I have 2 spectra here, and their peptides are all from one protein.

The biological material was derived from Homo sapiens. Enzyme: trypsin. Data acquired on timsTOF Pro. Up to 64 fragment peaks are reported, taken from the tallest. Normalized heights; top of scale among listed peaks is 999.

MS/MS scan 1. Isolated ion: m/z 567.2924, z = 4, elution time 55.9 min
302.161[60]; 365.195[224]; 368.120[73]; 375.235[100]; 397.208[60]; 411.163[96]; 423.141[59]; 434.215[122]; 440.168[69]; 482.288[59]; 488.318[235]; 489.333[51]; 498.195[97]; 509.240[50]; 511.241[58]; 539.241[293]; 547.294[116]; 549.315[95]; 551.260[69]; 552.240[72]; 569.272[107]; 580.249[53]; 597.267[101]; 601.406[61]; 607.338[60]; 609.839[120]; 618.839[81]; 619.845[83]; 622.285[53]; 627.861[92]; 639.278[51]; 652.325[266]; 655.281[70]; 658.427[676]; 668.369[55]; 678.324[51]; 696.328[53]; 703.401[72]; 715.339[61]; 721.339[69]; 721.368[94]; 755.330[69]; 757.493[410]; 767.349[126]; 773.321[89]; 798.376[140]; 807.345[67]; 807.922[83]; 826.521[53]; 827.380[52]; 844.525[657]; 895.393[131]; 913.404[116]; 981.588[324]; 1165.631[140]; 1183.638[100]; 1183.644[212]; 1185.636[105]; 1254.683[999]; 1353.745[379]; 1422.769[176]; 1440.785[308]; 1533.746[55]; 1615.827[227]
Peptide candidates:
  VQHC[+71.0371]IC[+71.0371]SVASDHSVGLLSLR (99%)
Fragment assignments:
365.195	b(3)+
375.235	y(3)+
411.163	internal-ASDH
482.288	y(9)-H2O++
488.318	y(4)+
539.241	b(4)+
601.406	y(5)+
618.839	y(12)-H2O++
652.325	b(5)+
658.427	y(6)+
668.369	y(13)-H2O++
755.330	b(13)++
757.493	y(7)+
807.922	y(15)++
826.521	y(8)-H2O+
844.525	y(8)+
895.393	b(7)-H2O+
913.404	b(7)+
981.588	y(9)+
1165.631	y(11)-H2O+
1183.644	y(11)+
1254.683	y(12)+
1353.745	y(13)+
1422.769	y(14)-H2O+
1440.785	y(14)+

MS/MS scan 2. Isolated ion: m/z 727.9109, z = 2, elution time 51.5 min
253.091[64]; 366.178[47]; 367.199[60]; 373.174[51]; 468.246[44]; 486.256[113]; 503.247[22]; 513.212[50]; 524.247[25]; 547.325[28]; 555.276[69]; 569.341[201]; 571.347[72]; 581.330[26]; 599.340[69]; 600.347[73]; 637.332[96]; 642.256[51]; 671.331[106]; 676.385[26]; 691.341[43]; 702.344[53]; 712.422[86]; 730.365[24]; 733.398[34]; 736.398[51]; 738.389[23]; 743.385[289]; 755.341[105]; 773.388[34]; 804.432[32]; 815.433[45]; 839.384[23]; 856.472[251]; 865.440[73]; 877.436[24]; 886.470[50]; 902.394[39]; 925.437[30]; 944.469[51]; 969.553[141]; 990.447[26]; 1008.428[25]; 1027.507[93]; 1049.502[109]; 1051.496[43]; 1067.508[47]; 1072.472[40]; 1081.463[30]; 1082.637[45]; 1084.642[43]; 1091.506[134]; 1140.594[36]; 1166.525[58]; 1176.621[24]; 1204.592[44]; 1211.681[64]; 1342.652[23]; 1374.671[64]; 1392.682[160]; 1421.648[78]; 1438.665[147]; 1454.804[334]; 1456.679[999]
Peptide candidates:
  DKELLIC[+71.0371]PPVTR (99%)
Fragment assignments:
373.174	b(3)+
468.246	b(4)-H2O+
486.256	b(4)+
569.341	y(5)+
571.347	a(5)+
581.330	b(5)-H2O+
599.340	b(5)+
712.422	b(6)+
743.385	y(6)+
856.472	y(7)+
886.470	b(7)+
969.553	y(8)+
1082.637	y(9)+
1211.681	y(10)+
1454.804	precursor+

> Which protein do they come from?
WD repeat-containing protein 7 (WDR7, Q9Y4E6).

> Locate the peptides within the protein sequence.
DKELLICPPVTR (320-331), VQHCICSVASDHSVGLLSLR (529-548).

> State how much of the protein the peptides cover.
32 of 1490 residues (2%).